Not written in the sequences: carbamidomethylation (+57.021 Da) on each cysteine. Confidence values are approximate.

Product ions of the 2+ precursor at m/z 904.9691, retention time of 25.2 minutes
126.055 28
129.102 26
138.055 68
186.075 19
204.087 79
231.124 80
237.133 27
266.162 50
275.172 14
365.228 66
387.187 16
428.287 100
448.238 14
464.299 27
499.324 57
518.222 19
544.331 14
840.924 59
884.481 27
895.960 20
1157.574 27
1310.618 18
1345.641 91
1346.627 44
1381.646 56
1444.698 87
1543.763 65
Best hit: KHVVGMTGDGVNDAPALK - 90%
Modifications: none; Chemical formula: C77H129N23O25S; Theoretical neutral mass: 1807.9251 Da; Error: -0.8 ppm; Neutral mass: 1807.924 Da
Peak identities: 428.287 [y4]; 499.324 [y5 +A]; 884.481 [y9]; 1157.574 [y12 +TGD]; 1345.641 [y14 +GM]; 1444.698 [y15 +V]; 1543.763 [y16 +V]; 840.924 [y17(2+) +H]; 266.162 [b2 +KH]; 365.228 [b3 +V]; 464.299 [b4 +V]; 1310.618 [b13]; 1381.646 [b14 +A]; 129.102 [y1-H2O]; 895.960 [p-H2O(2+)]; 237.133 [int(HV)]

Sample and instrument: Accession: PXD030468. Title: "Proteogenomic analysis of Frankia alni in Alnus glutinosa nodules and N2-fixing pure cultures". Sample details: organism: Frankia alni; strain: ACN14a. Proteins were proteolysed with trypsin. MS used: Q Exactive HF.